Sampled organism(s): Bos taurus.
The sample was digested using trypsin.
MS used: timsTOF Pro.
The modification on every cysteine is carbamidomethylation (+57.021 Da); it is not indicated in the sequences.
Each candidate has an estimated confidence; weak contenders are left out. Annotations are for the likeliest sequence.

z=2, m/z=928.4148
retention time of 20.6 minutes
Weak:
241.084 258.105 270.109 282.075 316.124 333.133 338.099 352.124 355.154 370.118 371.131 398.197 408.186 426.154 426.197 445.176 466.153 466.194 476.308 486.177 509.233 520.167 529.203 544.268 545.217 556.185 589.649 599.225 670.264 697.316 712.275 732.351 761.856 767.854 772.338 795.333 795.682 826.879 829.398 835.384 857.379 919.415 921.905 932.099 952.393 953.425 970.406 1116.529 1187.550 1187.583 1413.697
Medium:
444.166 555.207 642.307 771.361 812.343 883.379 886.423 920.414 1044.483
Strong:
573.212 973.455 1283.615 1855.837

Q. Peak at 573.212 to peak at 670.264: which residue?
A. That is a gap of 97.052, so it matches proline (P) (residue mass 97.053).

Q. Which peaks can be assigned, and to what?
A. [(544.268, "y6"), (732.351, "y8"), (829.398, "y9"), (886.423, "y10"), (973.455, "y11"), (1044.483, "y12"), (1283.615, "y15"), (642.307, "y15++"), (835.384, "y18++"), (444.166, "b4"), (573.212, "b5"), (670.264, "b6"), (812.343, "b8"), (883.379, "b9"), (970.406, "b10"), (761.856, "y17-H2O++"), (826.879, "y18-NH3++"), (426.154, "b4-H2O"), (555.207, "b5-H2O"), (556.185, "b5-NH3"), (952.393, "b10-H2O"), (545.217, "a5"), (919.415, "prec-H2O++"), (258.105, "int. EQ"), (426.197, "int. QEPA")]

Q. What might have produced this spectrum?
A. {"DAEQEPAAASGPSTGGDAPK": 0.99}